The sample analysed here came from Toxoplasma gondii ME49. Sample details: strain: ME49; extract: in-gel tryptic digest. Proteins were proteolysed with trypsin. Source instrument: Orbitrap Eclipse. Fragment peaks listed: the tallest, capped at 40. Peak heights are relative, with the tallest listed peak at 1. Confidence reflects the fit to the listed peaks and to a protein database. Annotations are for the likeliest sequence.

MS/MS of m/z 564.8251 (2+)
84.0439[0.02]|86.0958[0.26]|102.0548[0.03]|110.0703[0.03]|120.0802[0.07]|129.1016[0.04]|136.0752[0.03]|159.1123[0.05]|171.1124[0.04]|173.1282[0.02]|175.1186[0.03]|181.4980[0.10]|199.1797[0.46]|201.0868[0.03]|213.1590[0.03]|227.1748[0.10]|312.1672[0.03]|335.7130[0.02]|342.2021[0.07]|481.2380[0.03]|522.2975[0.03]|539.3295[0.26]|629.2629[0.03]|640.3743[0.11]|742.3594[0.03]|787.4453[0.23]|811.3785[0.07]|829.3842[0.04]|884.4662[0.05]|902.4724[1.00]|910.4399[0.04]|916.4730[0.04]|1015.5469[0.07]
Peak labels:
| m/z | ion |
|---|---|
| 175.1186 | y1 +R |
| 539.3295 | y5 |
| 640.3743 | y6 +T |
| 787.4453 | y7 +F |
| 902.4724 | y8 +D |
| 1015.5469 | y9 +I |
| 227.1748 | b2 +LI |
| 342.2021 | b3 +D |
| 312.1672 | y3-NH3 |
| 522.2975 | y5-NH3 |
| 884.4662 | y8-H2O |
| 199.1797 | a2 |
| 171.1124 | internal IG |
| 86.0958 | immonium L/I |
| 120.0802 | immonium F |
First choice: LIDFTPIGPR [0.99]
Chemical formula: C53H85N13O14
Monoisotopic mass: 1127.6339 Da
Precursor mass error: +1.6 ppm
Matched intensity: 80%
Bond coverage: 6 of 9
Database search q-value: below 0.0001
Precursor neutral mass: 1127.636 Da
Residues the ladder does not order: P6-P9